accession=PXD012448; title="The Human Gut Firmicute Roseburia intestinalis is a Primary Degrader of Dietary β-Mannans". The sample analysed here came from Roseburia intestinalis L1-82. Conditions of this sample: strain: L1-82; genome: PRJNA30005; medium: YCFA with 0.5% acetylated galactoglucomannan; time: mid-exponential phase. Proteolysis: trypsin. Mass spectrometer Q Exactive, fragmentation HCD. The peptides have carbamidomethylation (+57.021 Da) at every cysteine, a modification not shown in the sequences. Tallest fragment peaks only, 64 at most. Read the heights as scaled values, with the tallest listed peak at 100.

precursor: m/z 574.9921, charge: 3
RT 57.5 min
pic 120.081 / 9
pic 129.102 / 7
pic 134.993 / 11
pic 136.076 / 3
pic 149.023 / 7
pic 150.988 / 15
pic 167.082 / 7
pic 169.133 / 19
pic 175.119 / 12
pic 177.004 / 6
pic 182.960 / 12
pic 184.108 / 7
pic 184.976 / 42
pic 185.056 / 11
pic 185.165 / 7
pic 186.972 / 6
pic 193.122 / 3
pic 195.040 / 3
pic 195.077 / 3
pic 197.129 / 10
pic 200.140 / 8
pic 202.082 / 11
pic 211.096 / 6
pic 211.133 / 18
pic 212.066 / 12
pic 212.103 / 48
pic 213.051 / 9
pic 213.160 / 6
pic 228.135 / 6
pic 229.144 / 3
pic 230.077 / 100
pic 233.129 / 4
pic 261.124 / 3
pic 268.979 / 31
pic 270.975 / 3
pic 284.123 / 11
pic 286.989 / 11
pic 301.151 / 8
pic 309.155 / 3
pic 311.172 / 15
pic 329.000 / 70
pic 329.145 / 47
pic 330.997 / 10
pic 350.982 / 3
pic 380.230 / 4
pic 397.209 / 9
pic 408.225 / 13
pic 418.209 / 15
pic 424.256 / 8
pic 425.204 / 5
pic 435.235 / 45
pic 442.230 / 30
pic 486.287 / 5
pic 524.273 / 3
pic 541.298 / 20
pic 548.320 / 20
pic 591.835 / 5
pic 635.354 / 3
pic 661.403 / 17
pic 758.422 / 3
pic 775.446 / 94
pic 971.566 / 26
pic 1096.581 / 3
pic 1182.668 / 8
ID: DNVLVPNPVNLIPYR
Est. probability: 0.99
Close rivals: none found
Modifications: none; Calculated mass: 1721.9465 Da; Matched intensity: 67%; Source protein: Phage protein (RIL182_01006, A0AAQ2UC21); Measured neutral mass: 1721.954 Da; Order taken from the database: D1-N2, P6-N7, P8-V9, P13-Y14
Peak labels:
m/z 136.076: imm Y
m/z 169.133: int(VP-CO)
m/z 175.119: y1+
m/z 184.108: int(PN-CO)
m/z 185.165: int(VL-CO)
m/z 197.129: int(VP)
m/z 200.140: int(NL-CO)
m/z 202.082: a2+
m/z 212.066: b2-H2O+
m/z 212.103: int(PN)
m/z 213.051: b2-NH3+
m/z 213.160: int(VL)
m/z 228.135: int(NL)
m/z 230.077: b2+
m/z 233.129: int(PY-CO)
m/z 261.124: int(PY)
m/z 301.151: a3+
m/z 309.155: int(PNP)
m/z 311.172: int(VPN)
m/z 329.145: b3+
m/z 408.225: int(VPNP)
m/z 418.209: y3-NH3+
m/z 424.256: int(LVPN)
m/z 425.204: b4-NH3+
m/z 435.235: y3+
m/z 442.230: b4+
m/z 486.287: y8++
m/z 524.273: b5-NH3+
m/z 541.298: b5+
m/z 548.320: y4+
m/z 591.835: y10++
m/z 635.354: int(PNPVNL)
m/z 661.403: y5+
m/z 758.422: y6-NH3+
m/z 775.446: y6+
m/z 971.566: y8+
m/z 1182.668: y10+